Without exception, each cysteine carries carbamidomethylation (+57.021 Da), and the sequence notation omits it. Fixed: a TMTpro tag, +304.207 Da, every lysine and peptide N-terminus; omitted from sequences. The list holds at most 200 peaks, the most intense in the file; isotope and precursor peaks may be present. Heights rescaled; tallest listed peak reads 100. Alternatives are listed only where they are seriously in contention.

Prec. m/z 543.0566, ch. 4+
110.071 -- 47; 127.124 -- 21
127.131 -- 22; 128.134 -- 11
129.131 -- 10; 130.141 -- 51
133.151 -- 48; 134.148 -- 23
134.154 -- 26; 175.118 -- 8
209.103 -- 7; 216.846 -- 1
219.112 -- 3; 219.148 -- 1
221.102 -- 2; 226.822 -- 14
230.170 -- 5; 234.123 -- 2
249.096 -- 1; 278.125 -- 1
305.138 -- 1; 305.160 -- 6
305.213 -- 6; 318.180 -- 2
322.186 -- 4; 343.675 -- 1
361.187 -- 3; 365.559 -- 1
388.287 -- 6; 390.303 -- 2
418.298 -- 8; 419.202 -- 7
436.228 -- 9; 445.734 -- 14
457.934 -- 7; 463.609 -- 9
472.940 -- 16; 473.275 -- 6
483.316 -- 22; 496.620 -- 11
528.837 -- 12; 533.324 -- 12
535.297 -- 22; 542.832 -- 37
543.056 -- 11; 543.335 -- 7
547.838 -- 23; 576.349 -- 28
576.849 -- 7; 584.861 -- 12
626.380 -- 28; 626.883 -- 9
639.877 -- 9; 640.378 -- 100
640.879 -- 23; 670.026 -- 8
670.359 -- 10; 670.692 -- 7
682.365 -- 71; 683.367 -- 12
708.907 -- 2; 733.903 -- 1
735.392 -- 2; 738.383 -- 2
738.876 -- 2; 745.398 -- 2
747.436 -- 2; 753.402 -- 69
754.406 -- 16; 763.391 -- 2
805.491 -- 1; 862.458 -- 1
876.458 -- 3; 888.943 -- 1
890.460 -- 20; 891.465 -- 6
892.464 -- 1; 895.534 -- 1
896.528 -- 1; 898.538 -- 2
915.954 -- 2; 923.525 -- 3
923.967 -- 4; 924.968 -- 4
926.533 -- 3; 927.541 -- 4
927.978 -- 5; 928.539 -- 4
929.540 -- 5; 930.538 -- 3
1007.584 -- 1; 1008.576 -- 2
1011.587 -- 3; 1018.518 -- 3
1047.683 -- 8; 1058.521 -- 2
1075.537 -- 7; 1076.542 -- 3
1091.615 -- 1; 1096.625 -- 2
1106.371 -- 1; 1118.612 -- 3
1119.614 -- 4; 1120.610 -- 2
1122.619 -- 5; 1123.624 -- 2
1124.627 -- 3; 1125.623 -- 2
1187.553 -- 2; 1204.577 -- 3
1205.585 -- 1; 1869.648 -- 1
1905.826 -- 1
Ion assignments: 175.118 y1 +R; 322.186 y2 +F; 436.228 y3 +N; 535.297 y4 +V; 682.365 y5 +F; 753.402 y6 +A; 890.460 y7 +H; 445.734 y7++; 1018.518 y8 +Q; 1075.537 y9 +G; 1204.577 y10 +E; 876.458 y12++ +DK; 418.298 b1 +I; 533.324 b2 +D; 483.316 b3++ +K; 547.838 b4++ +E; 576.349 b5++ +G; 640.378 b6++ +Q; 708.907 b7++ +H; 472.940 b7+++; 496.620 b8+++ +A; 305.160 y2-NH3; 419.202 y3-NH3; 1058.521 y9-NH3; 1187.553 y10-NH3; 390.303 a1; 543.056 p++++; 209.103 HA internal; 219.112 AF internal; 318.180 AFV internal; 361.187 FVN internal; 110.071 immonium H; 305.213 cleaved tag; 127.124 tag reporter; 127.131 tag reporter; 128.134 tag reporter; 129.131 tag reporter; 130.141 tag reporter; 133.151 tag reporter; 134.148 tag reporter; 134.154 tag reporter; 473.275 b7+++ 13C; 576.849 b5++ 13C; 640.879 b6++ 13C; 683.367 y5 13C; 754.406 y6 13C; 891.465 y7 13C; 892.464 y7 13C2; 1076.542 y9 13C; 1205.585 y10 13C
Candidates:
1. IDKEGQHAFVNFR (0.99)
Monoisotopic mass: 2168.1988 Da | Mass error: -0.7 ppm | Order taken from the database: none

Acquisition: Protein digestion was performed with trypsin. MS used: Orbitrap Fusion Lumos.